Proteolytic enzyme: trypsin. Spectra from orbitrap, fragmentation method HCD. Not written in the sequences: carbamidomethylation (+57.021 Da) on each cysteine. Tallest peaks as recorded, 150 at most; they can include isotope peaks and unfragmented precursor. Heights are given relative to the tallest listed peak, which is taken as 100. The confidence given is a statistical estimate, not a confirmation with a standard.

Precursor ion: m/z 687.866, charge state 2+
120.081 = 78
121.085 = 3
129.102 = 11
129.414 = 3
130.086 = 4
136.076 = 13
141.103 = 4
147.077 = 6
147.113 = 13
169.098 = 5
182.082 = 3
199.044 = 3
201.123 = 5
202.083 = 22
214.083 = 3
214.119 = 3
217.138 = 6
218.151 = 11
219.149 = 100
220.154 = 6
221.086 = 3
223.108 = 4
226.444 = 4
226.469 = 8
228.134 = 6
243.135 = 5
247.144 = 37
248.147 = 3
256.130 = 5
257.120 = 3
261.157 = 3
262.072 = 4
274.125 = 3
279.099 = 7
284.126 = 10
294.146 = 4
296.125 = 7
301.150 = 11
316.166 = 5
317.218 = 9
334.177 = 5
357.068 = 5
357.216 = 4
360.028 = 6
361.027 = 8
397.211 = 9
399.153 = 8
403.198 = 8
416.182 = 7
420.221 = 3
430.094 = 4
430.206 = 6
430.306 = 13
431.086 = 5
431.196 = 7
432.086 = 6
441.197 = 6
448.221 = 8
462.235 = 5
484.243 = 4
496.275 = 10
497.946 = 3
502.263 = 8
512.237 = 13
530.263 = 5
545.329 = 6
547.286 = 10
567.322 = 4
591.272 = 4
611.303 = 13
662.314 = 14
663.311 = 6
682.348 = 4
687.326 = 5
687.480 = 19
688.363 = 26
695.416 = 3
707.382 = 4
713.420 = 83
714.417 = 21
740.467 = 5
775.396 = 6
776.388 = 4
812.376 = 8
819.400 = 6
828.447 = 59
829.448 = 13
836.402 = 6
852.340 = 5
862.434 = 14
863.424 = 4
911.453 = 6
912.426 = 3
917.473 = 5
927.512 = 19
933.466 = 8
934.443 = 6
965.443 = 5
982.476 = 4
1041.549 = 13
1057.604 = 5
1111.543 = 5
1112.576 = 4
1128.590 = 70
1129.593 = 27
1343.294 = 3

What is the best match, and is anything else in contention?
FVSNVDPADLVAK
Match confidence: 0.99

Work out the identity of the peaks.
- imm. F, 120.081
- imm. F iso1, 121.085
- y1-H2O, 129.102
- y1-NH3, 130.086
- internal-PA-CO, 141.103
- y1, 147.113
- internal-PA, 169.098
- y2-NH3, 201.123
- internal-SN, 202.083
- internal-NV, 214.119
- y2, 218.151
- a2, 219.149
- a2 iso1, 220.154
- b2, 247.144
- b2 iso1, 248.147
- internal-DPA, 284.126
- internal-VSN, 301.150
- b3-H2O, 316.166
- y3, 317.218
- b3, 334.177
- y7++, 357.216
- internal-PADL, 397.211
- internal-DPAD, 399.153
- a4, 420.221
- b4-H2O, 430.206
- y4, 430.306
- b4-NH3, 431.196
- b4, 448.221
- internal-PADLV, 496.275
- b5-NH3, 530.263
- y5, 545.329
- b5, 547.286
- b6, 662.314
- b6 iso1, 663.311
- y7-H2O, 695.416
- y7, 713.420
- y7 iso1, 714.417
- y8, 828.447
- y8 iso1, 829.448
- y9, 927.512
- y10, 1041.549
- y11, 1128.590
- y11 iso1, 1129.593